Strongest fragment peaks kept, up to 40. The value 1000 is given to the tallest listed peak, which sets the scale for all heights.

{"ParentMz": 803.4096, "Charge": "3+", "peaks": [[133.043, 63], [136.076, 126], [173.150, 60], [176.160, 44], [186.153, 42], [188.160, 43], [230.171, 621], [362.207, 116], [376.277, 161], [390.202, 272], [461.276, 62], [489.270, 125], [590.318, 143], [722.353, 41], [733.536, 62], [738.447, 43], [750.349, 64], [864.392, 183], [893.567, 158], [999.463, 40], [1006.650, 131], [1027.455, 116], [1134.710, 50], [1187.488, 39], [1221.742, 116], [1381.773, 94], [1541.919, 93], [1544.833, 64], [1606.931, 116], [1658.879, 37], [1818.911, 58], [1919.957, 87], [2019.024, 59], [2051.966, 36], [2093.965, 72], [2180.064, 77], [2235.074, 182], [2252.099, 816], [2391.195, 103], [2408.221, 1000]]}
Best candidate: [TMT6plex]-C[Carbamidomethyl]VTC[Carbamidomethyl]NYC[Carbamidomethyl]SQLC[Carbamidomethyl]K[TMT6plex]K[TMT6plex], 99%
Elemental formula: C92[13C]12H173N24[15N]3O29S4; Monoisotopic mass: 2407.2089 Da; Precursor mass error: -0.8 ppm; Share of listed intensity explained: 70%; Bond coverage: 12 of 12; Source protein: Zinc finger MYM-type protein 2 (ZMYM2, Q9UBW7); Location: 724-736; Measured neutral mass: 2407.207 Da
Ions assigned: C(cam) immonium (133.043), Y immonium (136.076), tag ion (230.171), a1 (362.207), y1 (376.277), b1 (390.202), a2 (461.276), b2 (489.270), b3 (590.318), a4 (722.353), y2 (733.536), b4 (750.349), b5 (864.392), y3 (893.567), a6 (999.463), y4 (1006.650), b6 (1027.455), y5 (1134.710), b7 (1187.488), y6 (1221.742), y7 (1381.773), y8 (1544.833), y9 (1658.879), y10 (1818.911), y11 (1919.957), y12 (2019.024), precursor (2408.221)

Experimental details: The material is from Homo sapiens. Conditions of this sample: strain: iPSC line with NKX2-1 GFP and SFTPC tdTomato reporters; material: iPSC-derived alveolar epithelial type 2 cells; genotype: doxycycline-inducible KRAS G12D in AAVS1; extract: whole proteome; tmt mix: doxycycline vs vehicle. Digest: trypsin. Spectra from Q Exactive HF-X. The software merged each recognised isotope cluster into one peak at charge 1.